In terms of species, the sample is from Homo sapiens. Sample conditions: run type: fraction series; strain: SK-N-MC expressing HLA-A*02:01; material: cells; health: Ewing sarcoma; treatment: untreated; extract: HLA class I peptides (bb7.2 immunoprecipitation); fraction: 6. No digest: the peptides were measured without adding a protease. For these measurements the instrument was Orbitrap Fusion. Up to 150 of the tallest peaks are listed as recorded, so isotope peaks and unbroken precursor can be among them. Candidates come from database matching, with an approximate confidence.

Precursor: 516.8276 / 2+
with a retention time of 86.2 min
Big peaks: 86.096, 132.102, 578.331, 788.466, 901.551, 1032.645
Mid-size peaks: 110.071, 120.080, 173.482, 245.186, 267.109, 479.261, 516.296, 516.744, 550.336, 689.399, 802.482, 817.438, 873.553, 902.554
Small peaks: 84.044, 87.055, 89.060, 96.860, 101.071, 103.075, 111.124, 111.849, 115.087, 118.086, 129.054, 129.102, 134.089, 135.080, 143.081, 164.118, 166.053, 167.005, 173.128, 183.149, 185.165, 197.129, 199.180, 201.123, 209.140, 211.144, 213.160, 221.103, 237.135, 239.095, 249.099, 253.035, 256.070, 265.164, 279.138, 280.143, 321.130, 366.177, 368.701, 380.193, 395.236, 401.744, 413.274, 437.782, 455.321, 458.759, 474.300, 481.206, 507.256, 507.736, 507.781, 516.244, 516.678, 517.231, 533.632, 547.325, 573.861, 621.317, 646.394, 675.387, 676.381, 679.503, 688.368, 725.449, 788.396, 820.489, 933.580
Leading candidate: VLEHVPLLL
ID confidence: high
Competing matches: none close
Elemental formula: C50H85N11O12
Theoretical neutral mass: 1031.6379 Da
Explained intensity: 76%
Matched peaks:
ion	m/z
imm(E-H2O)	84.044
imm(L/I)	86.096
imm(H)	110.071
y1	132.102
internal PL-CO	183.149
a2	185.165
internal VP	197.129
internal HV-CO	209.140
internal PL	211.144
b2	213.160
internal HV	237.135
y2	245.186
internal EH-H2O	249.099
internal EH	267.109
internal EHV	366.177
internal LEH	380.193
y7-H2O 2+	401.744
y4	455.321
b4	479.261
a5	550.336
b5	578.331
b6	675.387
b7	788.466
y7-H2O	802.482
y7	820.489
a8	873.553
b8	901.551
b8 isotope	902.554
y8	933.580
prec	1032.645